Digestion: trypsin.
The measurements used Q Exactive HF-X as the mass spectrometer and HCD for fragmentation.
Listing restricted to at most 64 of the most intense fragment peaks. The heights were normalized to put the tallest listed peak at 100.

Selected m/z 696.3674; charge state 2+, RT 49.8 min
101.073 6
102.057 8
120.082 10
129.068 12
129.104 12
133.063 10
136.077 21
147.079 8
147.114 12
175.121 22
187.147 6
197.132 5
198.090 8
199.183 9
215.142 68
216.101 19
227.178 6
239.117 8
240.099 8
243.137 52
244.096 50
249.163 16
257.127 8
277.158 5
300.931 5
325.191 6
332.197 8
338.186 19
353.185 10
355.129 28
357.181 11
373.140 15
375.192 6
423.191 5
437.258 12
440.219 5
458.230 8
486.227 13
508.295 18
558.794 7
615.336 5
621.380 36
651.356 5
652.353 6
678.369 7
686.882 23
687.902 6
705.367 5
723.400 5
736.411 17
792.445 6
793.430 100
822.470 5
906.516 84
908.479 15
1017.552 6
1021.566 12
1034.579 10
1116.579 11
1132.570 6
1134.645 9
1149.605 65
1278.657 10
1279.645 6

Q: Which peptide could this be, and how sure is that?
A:
* IEDQLGDLAVYR (confidence 90%)

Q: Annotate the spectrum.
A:
175.12 → y1
338.19 → y2
437.26 → y3
508.30 → y4
621.38 → y5
736.41 → y6
793.43 → y7
906.52 → y8
1034.58 → y9
1149.61 → y10
1278.66 → y11
243.14 → b2
486.23 → b4
1017.55 → y9-NH3
1132.57 → y10-NH3
215.14 → a2
458.23 → a4
216.10 → internal-DQ-CO
244.10 → internal-DQ
355.13 → internal-EDQ-H2O
357.18 → internal-DQL
373.14 → internal-EDQ
101.07 → Q immonium
102.06 → E immonium
136.08 → Y immonium

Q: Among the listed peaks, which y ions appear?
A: y1, y2, y3, y4, y5, y6, y7, y8, y9, y10 and y11.

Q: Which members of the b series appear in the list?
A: b2 and b4.